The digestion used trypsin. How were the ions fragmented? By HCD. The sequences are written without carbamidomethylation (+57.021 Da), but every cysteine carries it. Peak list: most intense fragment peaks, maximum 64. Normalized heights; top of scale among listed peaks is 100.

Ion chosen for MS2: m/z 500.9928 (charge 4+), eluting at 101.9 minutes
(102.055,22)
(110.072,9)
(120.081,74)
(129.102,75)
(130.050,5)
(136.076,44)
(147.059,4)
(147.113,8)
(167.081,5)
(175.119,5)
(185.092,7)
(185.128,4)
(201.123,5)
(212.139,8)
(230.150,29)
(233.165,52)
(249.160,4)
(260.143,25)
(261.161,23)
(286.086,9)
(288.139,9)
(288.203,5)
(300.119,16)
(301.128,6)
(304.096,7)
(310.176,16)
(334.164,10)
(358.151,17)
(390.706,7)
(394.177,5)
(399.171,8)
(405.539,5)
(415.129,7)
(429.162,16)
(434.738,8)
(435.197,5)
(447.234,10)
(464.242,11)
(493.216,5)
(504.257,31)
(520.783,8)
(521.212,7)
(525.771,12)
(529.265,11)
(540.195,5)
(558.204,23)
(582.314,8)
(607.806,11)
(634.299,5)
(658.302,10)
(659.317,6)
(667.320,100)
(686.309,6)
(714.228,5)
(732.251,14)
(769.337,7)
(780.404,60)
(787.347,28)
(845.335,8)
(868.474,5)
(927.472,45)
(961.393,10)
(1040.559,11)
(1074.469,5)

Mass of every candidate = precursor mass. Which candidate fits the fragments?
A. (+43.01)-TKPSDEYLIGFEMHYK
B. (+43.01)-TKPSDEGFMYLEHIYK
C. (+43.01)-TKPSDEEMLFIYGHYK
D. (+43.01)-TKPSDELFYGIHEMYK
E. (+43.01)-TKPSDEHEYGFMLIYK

C ((+43.01)-TKPSDEEMLFIYGHYK).

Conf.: near certain
Fragment assignments:
y5+ 667.320
y1-H2O+ 129.102
imm F 120.081
y6+ 780.404
LF-CO internal 233.165
y7+ 927.472
imm Y 136.076
y4+ 504.257
LF internal 261.161
PSDEE internal 558.204
imm E 102.055
YGH internal 358.151
PSD internal 300.119
PSDE internal 429.162
y2+ 310.176
y8+ 1040.559
y7++ 464.242
y3+ 447.234
b8+ 961.393
y5++ 334.164
imm H 110.072
y1+ 147.113
y8++ 520.783
YGHY internal 521.212
PS internal 185.092
y6++ 390.706
HY internal 301.128
PS-H2O internal 167.081
b9+ 1074.469